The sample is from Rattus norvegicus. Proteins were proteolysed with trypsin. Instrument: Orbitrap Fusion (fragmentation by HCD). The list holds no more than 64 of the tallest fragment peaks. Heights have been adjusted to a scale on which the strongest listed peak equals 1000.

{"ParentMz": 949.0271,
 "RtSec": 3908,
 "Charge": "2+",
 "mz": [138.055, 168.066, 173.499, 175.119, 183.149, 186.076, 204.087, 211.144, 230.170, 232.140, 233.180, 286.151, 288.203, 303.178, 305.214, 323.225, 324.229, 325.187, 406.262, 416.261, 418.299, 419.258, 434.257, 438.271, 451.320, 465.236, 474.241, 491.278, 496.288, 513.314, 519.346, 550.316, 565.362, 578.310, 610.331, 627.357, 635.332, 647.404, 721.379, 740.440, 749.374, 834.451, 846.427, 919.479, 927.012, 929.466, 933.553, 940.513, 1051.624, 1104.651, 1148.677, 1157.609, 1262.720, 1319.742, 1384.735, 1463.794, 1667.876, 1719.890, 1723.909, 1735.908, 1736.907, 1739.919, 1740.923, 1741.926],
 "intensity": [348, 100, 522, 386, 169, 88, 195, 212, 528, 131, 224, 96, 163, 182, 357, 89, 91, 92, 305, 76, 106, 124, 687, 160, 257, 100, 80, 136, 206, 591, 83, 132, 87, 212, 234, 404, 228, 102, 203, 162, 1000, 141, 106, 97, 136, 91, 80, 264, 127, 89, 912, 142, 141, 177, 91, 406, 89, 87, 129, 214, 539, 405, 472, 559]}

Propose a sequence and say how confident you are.
(+304.21)-EGSGNPTPLINPLAGR
Reliability: secure, 99%
Could also be: none in contention

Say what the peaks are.
* 175.119 = y1
* 183.149 = int PL-CO
* 211.144 = int PL
* 232.140 = y2
* 286.151 = y3-NH3
* 303.178 = y3
* 305.214 = intact tag
* 324.229 = int PLI
* 325.187 = int INP
* 406.262 = a1
* 416.261 = y4
* 434.257 = b1
* 438.271 = int PLIN
* 491.278 = b2
* 496.288 = y5-NH3
* 513.314 = y5
* 550.316 = a3
* 578.310 = b3
* 610.331 = y6-NH3
* 627.357 = y6
* 635.332 = b4
* 721.379 = a5
* 740.440 = y7
* 749.374 = b5
* 846.427 = b6
* 929.466 = b7-H2O
* 933.553 = y9-NH3
* 940.513 = precursor-NH3++
* 1051.624 = y10
* 1148.677 = y11
* 1157.609 = b9
* 1262.720 = y12
* 1319.742 = y13
* 1384.735 = b11
* 1463.794 = y15

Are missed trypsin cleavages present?
No site was missed.